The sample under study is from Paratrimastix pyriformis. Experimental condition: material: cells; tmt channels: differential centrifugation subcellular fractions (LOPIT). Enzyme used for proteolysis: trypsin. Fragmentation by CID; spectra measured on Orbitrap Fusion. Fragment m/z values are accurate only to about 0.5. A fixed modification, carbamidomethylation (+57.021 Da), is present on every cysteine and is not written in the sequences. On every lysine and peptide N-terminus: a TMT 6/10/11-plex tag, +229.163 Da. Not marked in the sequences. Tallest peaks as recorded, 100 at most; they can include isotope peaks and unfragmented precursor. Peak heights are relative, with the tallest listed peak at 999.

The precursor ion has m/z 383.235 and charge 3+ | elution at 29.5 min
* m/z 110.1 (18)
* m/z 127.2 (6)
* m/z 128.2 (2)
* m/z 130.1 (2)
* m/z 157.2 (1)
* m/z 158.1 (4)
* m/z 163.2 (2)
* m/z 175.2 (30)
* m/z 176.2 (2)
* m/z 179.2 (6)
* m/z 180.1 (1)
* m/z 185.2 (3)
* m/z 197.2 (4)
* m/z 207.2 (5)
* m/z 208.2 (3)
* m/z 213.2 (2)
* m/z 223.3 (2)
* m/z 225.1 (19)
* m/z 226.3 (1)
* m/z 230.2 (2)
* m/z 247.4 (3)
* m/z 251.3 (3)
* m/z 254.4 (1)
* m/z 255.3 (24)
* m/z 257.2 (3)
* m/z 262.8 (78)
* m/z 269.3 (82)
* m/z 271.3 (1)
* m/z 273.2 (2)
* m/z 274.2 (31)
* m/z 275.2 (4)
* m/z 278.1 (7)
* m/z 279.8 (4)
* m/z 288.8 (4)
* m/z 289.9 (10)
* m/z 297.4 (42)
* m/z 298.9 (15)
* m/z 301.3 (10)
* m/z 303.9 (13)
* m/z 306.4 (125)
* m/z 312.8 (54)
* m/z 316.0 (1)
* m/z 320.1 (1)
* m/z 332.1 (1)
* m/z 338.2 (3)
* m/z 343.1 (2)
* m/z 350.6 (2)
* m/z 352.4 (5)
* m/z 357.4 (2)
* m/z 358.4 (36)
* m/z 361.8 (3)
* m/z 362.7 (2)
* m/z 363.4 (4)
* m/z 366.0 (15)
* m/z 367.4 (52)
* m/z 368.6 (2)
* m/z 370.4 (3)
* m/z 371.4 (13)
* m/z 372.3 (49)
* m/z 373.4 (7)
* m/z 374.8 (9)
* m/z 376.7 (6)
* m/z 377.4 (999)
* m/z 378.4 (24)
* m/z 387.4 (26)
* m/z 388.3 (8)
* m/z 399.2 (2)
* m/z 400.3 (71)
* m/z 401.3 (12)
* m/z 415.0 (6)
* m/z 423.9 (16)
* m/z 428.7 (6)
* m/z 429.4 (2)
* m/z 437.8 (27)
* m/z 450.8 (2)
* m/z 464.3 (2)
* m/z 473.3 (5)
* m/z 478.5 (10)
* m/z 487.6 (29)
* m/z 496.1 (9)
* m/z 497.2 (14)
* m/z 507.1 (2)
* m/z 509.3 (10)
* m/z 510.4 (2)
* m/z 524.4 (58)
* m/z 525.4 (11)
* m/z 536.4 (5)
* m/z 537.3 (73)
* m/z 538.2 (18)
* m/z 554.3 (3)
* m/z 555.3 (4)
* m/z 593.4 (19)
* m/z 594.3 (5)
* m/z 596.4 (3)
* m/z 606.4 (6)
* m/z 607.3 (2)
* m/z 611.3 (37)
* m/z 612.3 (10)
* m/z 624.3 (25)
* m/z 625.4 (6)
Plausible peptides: {"AVHSHIVR": "99%"}
Mods: only the fixed ones; Formula: C48[13C]4H87N16[15N]O12; Monoisotopic mass: 1146.6825 Da; Protein: peptidylprolyl isomerase (PAPYR_3419, A0ABQ8UMI2); Species: Paratrimastix pyriformis; Neutral mass: 1146.683 Da; Residues whose order the peaks leave open: A1-V2
Identified fragments:
175.2 y1
274.2 y2
387.4 y3
524.4 y4
262.8 y4++
611.3 y5
306.4 y5++
400.3 b2
537.3 b3
269.3 b3++
624.3 b4
312.8 b4++
437.8 b6++
377.4 precursor-H2O+++
388.3 y3 isotope
401.3 b2 isotope
525.4 y4 isotope
538.2 b3 isotope
612.3 y5 isotope
625.4 b4 isotope